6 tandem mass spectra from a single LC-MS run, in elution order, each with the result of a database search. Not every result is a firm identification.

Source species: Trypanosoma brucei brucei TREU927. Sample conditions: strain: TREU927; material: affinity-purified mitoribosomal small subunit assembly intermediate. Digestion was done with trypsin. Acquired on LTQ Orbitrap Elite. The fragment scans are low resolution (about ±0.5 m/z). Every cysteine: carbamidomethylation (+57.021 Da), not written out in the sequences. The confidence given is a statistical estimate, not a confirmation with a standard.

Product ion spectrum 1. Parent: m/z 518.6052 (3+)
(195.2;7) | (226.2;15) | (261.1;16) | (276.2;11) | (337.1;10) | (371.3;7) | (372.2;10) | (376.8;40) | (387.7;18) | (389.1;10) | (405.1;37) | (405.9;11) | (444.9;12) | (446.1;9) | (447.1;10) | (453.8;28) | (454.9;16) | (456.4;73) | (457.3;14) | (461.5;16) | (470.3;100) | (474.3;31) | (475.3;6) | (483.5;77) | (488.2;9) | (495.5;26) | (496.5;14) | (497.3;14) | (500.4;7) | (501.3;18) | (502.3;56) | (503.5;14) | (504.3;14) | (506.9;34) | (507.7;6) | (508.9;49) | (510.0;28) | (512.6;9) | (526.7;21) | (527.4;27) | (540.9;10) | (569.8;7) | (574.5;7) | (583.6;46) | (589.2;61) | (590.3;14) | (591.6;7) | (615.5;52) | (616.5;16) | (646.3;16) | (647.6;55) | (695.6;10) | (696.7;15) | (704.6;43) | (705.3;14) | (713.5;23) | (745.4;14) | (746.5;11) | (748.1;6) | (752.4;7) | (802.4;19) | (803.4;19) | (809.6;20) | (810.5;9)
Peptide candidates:
1) RSTEN(+0.98)GVGHLLQNK (confidence 98%)
Chemical formula: C64H108N22O23; Precursor mass error: -1.3 ppm; Explained intensity: 56%; Protein's organism: Trypanosoma brucei; Order not fixed by the main ion series: R1-E4
Fragment annotation:
(195.2;7) y3^2 | (226.2;15) b2-H2O | (261.1;16) y2 | (276.2;11) unknown | (337.1;10) unknown | (371.3;7) y3-H2O | (372.2;10) unknown | (376.8;40) y6^2 | (387.7;18) unknown | (389.1;10) unknown | (405.1;37) y7^2 | (405.9;11) unknown | (444.9;12) unknown | (446.1;9) unknown | (447.1;10) unknown | (453.8;28) unknown | (454.9;16) unknown | (456.4;73) unknown | (457.3;14) unknown | (461.5;16) unknown | (470.3;100) b9^2 | (474.3;31) b4 | (475.3;6) b4 13C | (483.5;77) y9^2 | (488.2;9) unknown | (495.5;26) unknown | (496.5;14) unknown | (497.3;14) unknown | (500.4;7) unknown | (501.3;18) unknown | (502.3;56) y4 | (503.5;14) y4 13C | (504.3;14) unknown | (506.9;34) unknown | (507.7;6) unknown | (508.9;49) unknown | (510.0;28) unknown | (512.6;9) unknown | (526.7;21) unknown | (527.4;27) unknown | (540.9;10) y10^2 | (569.8;7) unknown | (574.5;7) b11-H2O^2 | (583.6;46) b11^2 | (589.2;61) b5 | (590.3;14) b5 13C | (591.6;7) unknown | (615.5;52) y5 | (616.5;16) y5 13C | (646.3;16) b6 | (647.6;55) b12^2 | (695.6;10) unknown | (696.7;15) unknown | (704.6;43) b13^2 | (705.3;14) unknown | (713.5;23) unknown | (745.4;14) b7 | (746.5;11) unknown | (748.1;6) unknown | (752.4;7) y6 | (802.4;19) b8 | (803.4;19) unknown | (809.6;20) y7 | (810.5;9) y7 13C

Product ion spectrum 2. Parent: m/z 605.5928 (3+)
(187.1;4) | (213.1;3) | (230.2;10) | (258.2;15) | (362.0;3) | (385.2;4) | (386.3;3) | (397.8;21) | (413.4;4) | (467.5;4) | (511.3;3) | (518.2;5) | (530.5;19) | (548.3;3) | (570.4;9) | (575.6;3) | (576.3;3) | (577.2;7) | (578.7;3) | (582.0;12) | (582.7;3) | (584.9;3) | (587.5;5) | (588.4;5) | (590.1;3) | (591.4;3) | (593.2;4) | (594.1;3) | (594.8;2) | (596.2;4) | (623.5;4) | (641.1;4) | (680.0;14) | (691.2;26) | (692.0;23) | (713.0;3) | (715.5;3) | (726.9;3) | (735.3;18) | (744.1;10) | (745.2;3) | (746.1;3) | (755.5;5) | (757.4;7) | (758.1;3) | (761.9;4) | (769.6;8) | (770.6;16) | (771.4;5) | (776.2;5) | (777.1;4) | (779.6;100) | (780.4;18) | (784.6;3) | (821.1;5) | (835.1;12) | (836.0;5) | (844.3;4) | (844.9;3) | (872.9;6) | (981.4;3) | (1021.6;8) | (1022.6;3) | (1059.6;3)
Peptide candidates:
1) AWAQLADPATGCAWMK, carrying a calcium ion in place of two protons (+37.947 Da) at an undetermined site (confidence 40%)
Fragment annotation:
(187.1;4) unknown | (213.1;3) unknown | (230.2;10) a2 | (258.2;15) b2 | (362.0;3) unknown | (385.2;4) unknown | (386.3;3) unknown | (397.8;21) b7^2 | (413.4;4) unknown | (467.5;4) unknown | (511.3;3) y9^2 | (518.2;5) unknown | (530.5;19) unknown | (548.3;3) unknown | (570.4;9) b5 | (575.6;3) unknown | (576.3;3) unknown | (577.2;7) unknown | (578.7;3) unknown | (582.0;12) unknown | (582.7;3) unknown | (584.9;3) unknown | (587.5;5) unknown | (588.4;5) unknown | (590.1;3) unknown | (591.4;3) unknown | (593.2;4) unknown | (594.1;3) unknown | (594.8;2) unknown | (596.2;4) unknown | (623.5;4) unknown | (641.1;4) unknown | (680.0;14) y12^2 | (691.2;26) unknown | (692.0;23) unknown | (713.0;3) unknown | (715.5;3) unknown | (726.9;3) unknown | (735.3;18) unknown | (744.1;10) y13^2 | (745.2;3) unknown | (746.1;3) unknown | (755.5;5) unknown | (757.4;7) unknown | (758.1;3) unknown | (761.9;4) unknown | (769.6;8) b14^2 | (770.6;16) y14-H2O^2 | (771.4;5) unknown | (776.2;5) unknown | (777.1;4) unknown | (779.6;100) y14^2 | (780.4;18) unknown | (784.6;3) unknown | (821.1;5) unknown | (835.1;12) b15^2 | (836.0;5) unknown | (844.3;4) unknown | (844.9;3) unknown | (872.9;6) unknown | (981.4;3) unknown | (1021.6;8) y9 | (1022.6;3) y9 13C | (1059.6;3) unknown

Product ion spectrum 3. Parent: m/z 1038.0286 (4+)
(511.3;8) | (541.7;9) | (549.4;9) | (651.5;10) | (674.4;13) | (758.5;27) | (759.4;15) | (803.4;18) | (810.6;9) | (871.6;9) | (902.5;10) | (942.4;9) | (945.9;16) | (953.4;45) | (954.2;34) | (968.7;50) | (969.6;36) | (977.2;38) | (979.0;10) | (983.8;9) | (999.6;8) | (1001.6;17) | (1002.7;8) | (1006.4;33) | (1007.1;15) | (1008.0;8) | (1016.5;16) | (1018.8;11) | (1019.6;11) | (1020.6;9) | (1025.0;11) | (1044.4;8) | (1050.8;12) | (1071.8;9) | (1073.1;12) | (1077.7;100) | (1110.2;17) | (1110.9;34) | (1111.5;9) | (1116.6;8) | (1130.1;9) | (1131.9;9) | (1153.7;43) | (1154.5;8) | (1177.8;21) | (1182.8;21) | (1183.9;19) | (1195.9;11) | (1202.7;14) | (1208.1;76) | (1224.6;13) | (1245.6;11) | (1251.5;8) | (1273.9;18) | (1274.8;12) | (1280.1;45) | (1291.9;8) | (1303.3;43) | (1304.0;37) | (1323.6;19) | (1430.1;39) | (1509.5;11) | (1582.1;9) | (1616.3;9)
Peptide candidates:
1) QLASQYEVVDSAPDAQGMLNPRPGKPTDTLPIPFPNQR with an M+1 precursor (confidence 25%)
2) QLASQYEVVDSAPDAQGMLNPRPGKPTDTLPIPFPN(+0.98)QR (confidence 20%)
3) QLASQYEVVDSAPDAQGMLN(+0.98)PRPGKPTDTLPIPFPNQR (confidence 15%)
4) QLASQYEVVDSAPDAQGMLNPRPGKPTDTLPIPFPNQ(+0.98)R (confidence 10%)
Fragment annotation, assuming the first:
(511.3;8) b5-NH3 | (541.7;9) y9^2 | (549.4;9) unknown | (651.5;10) unknown | (674.4;13) b6-NH3 | (758.5;27) y6 | (759.4;15) y6 13C | (803.4;18) b7-NH3 | (810.6;9) unknown | (871.6;9) y7 | (902.5;10) b8-NH3 | (942.4;9) unknown | (945.9;16) unknown | (953.4;45) y26^3 | (954.2;34) unknown | (968.7;50) y8 | (969.6;36) y8 13C | (977.2;38) y27^3 | (979.0;10) unknown | (983.8;9) unknown | (999.6;8) unknown | (1001.6;17) b9-NH3 | (1002.7;8) unknown | (1006.4;33) unknown | (1007.1;15) unknown | (1008.0;8) unknown | (1016.5;16) unknown | (1018.8;11) unknown | (1019.6;11) unknown | (1020.6;9) unknown | (1025.0;11) unknown | (1044.4;8) y29^3 | (1050.8;12) b20-H2O^2 | (1071.8;9) unknown | (1073.1;12) y19^2 | (1077.7;100) unknown | (1110.2;17) unknown | (1110.9;34) unknown | (1111.5;9) unknown | (1116.6;8) b10-NH3 | (1130.1;9) unknown | (1131.9;9) unknown | (1153.7;43) y32^3 | (1154.5;8) unknown | (1177.8;21) unknown | (1182.8;21) y10 | (1183.9;19) y10 13C | (1195.9;11) unknown | (1202.7;14) b11-H2O | (1208.1;76) y33^3 | (1224.6;13) unknown | (1245.6;11) unknown | (1251.5;8) unknown | (1273.9;18) unknown | (1274.8;12) unknown | (1280.1;45) unknown | (1291.9;8) unknown | (1303.3;43) y36^3 | (1304.0;37) unknown | (1323.6;19) y24^2 | (1430.1;39) unknown | (1509.5;11) unknown | (1582.1;9) b30-H2O^2 | (1616.3;9) unknown

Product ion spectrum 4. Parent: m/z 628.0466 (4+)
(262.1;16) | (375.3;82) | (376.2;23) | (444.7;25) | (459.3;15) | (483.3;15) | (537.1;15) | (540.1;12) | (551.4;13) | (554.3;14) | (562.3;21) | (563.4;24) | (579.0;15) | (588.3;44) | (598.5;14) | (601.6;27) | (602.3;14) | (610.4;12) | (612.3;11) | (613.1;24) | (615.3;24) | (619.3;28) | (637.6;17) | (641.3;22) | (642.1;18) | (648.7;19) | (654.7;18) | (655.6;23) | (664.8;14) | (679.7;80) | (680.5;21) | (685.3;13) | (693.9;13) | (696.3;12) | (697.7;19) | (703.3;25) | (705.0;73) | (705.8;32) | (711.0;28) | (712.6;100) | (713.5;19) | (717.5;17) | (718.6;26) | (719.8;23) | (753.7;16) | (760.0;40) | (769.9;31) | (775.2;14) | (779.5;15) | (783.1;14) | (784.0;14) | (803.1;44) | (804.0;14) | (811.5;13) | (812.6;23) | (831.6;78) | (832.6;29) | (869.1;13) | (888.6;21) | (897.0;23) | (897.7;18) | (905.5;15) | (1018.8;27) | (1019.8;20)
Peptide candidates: no peptide assigned

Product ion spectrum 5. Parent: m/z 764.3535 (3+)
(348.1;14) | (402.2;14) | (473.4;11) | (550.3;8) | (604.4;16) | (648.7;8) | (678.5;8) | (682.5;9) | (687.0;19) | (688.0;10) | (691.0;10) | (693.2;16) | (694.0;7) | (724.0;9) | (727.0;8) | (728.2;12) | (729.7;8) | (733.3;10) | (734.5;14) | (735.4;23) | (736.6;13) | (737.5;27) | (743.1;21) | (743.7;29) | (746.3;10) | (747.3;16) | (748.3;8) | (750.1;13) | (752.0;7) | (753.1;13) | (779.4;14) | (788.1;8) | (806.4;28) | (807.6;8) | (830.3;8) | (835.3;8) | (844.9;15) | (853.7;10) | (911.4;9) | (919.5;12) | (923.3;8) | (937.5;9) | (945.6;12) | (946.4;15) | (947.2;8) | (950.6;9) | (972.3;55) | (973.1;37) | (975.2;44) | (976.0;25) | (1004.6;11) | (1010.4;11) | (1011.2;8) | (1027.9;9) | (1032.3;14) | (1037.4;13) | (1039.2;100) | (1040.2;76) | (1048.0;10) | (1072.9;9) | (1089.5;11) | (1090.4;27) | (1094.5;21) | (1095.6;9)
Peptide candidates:
1) ITGAGGECLTFDQLAMMAPTGK with a sodium ion in place of a proton (+21.982 Da); the site is not settled (confidence 90%)
Protein's organism: Trypanosoma brucei
Fragment annotation:
(348.1;14) unknown | (402.2;14) y4 | (473.4;11) y5 | (550.3;8) unknown | (604.4;16) y6 | (648.7;8) unknown | (678.5;8) unknown | (682.5;9) unknown | (687.0;19) b13^2 | (688.0;10) unknown | (691.0;10) unknown | (693.2;16) unknown | (694.0;7) unknown | (724.0;9) unknown | (727.0;8) unknown | (728.2;12) b8-H2O | (729.7;8) unknown | (733.3;10) unknown | (734.5;14) unknown | (735.4;23) y7 | (736.6;13) y7 13C | (737.5;27) unknown | (743.1;21) unknown | (743.7;29) unknown | (746.3;10) b8 | (747.3;16) unknown | (748.3;8) unknown | (750.1;13) unknown | (752.0;7) unknown | (753.1;13) unknown | (779.4;14) unknown | (788.1;8) unknown | (806.4;28) y8 | (807.6;8) y8 13C | (830.3;8) unknown | (835.3;8) b16-H2O^2 | (844.9;15) unknown | (853.7;10) y15^2 | (911.4;9) unknown | (919.5;12) y9 | (923.3;8) unknown | (937.5;9) unknown | (945.6;12) b18^2 | (946.4;15) y17^2 | (947.2;8) unknown | (950.6;9) unknown | (972.3;55) unknown | (973.1;37) unknown | (975.2;44) y18^2 | (976.0;25) unknown | (1004.6;11) unknown | (1010.4;11) y19^2 | (1011.2;8) unknown | (1027.9;9) unknown | (1032.3;14) unknown | (1037.4;13) unknown | (1039.2;100) y20^2 | (1040.2;76) unknown | (1048.0;10) unknown | (1072.9;9) unknown | (1089.5;11) y21^2 or b11-H2O | (1090.4;27) unknown | (1094.5;21) unknown | (1095.6;9) unknown

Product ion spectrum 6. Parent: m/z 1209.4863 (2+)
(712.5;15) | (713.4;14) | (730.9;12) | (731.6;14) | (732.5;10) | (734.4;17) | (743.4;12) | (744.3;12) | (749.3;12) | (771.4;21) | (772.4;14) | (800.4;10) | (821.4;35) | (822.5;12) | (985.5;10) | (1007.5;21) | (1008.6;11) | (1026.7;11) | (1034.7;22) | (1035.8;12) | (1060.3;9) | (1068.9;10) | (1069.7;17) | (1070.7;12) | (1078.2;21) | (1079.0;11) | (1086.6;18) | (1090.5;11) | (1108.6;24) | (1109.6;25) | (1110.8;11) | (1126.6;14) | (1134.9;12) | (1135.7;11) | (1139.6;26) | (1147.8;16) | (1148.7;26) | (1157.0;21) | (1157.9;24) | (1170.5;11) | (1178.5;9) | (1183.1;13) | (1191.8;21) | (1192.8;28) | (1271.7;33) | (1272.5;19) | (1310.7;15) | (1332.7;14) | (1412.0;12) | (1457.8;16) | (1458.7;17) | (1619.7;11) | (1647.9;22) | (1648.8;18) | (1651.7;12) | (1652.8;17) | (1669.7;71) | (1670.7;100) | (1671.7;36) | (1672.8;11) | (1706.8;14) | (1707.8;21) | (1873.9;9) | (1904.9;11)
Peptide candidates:
1) AEDQTGFPDWYTGESPTYSGTS + a sodium ion in place of a proton (+21.982 Da) (site open) (confidence 40%)
Fragment annotation:
(712.5;15) y7 | (713.4;14) unknown | (730.9;12) unknown | (731.6;14) unknown | (732.5;10) unknown | (734.4;17) unknown | (743.4;12) unknown | (744.3;12) unknown | (749.3;12) b7 | (771.4;21) unknown | (772.4;14) unknown | (800.4;10) unknown | (821.4;35) unknown | (822.5;12) unknown | (985.5;10) unknown | (1007.5;21) y10 | (1008.6;11) y10 13C | (1026.7;11) unknown | (1034.7;22) unknown | (1035.8;12) unknown | (1060.3;9) unknown | (1068.9;10) unknown | (1069.7;17) unknown | (1070.7;12) unknown | (1078.2;21) unknown | (1079.0;11) unknown | (1086.6;18) unknown | (1090.5;11) unknown | (1108.6;24) y11 | (1109.6;25) unknown | (1110.8;11) unknown | (1126.6;14) unknown | (1134.9;12) unknown | (1135.7;11) unknown | (1139.6;26) unknown | (1147.8;16) b10 | (1148.7;26) unknown | (1157.0;21) unknown | (1157.9;24) unknown | (1170.5;11) unknown | (1178.5;9) unknown | (1183.1;13) unknown | (1191.8;21) unknown | (1192.8;28) unknown | (1271.7;33) y12 | (1272.5;19) y12 13C | (1310.7;15) b11 | (1332.7;14) unknown | (1412.0;12) unknown | (1457.8;16) y13 | (1458.7;17) y13 13C | (1619.7;11) b14 | (1647.9;22) unknown | (1648.8;18) unknown | (1651.7;12) y15-H2O | (1652.8;17) unknown | (1669.7;71) y15 | (1670.7;100) unknown | (1671.7;36) unknown | (1672.8;11) unknown | (1706.8;14) b15 | (1707.8;21) unknown | (1873.9;9) y17 | (1904.9;11) b17